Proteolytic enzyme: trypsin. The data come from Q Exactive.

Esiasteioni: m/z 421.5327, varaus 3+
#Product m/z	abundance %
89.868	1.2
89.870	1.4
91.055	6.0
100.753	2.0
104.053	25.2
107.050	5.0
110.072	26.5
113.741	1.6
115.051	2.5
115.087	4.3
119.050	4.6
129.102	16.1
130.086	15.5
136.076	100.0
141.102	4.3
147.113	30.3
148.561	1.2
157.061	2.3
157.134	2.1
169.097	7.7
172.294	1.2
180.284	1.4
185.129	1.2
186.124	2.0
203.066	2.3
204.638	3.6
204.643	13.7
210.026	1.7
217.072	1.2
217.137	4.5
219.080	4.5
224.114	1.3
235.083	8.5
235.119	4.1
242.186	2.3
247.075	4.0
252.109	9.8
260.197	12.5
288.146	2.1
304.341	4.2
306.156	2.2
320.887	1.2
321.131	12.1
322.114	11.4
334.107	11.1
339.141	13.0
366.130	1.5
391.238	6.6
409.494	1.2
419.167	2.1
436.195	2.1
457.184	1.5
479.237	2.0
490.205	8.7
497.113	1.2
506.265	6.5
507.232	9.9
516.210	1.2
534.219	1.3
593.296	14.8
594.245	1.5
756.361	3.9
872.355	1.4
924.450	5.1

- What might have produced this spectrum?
    SNHPAYSDMIK (confidence 99%)

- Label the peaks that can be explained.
  147.113: y1+, 260.197: y2+, 391.238: y3+, 506.265: y4+, 593.296: y5+, 756.361: y6+, 924.450: y8+, 339.141: b3+, 436.195: b4+, 507.232: b5+, 872.355: b8+, 129.102: y1-H2O+, 130.086: y1-NH3+, 242.186: y2-H2O+, 288.146: y5-H2O++, 321.131: b3-H2O+, 322.114: b3-NH3+, 419.167: b4-NH3+, 490.205: b5-NH3+, 479.237: a5+, 141.102: internal-PA-CO, 169.097: internal-PA, 203.066: internal-SD, 219.080: internal-DM-CO, 224.114: internal-NH-CO, 235.119: internal-HP, 247.075: internal-DM, 252.109: internal-NH, 306.156: internal-HPA, 334.107: internal-SDM, 366.130: internal-YSD, 534.219: internal-PAYSD, 104.053: imm(M), 110.072: imm(H), 136.076: imm(Y)

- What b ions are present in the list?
  b3, b4, b5 and b8.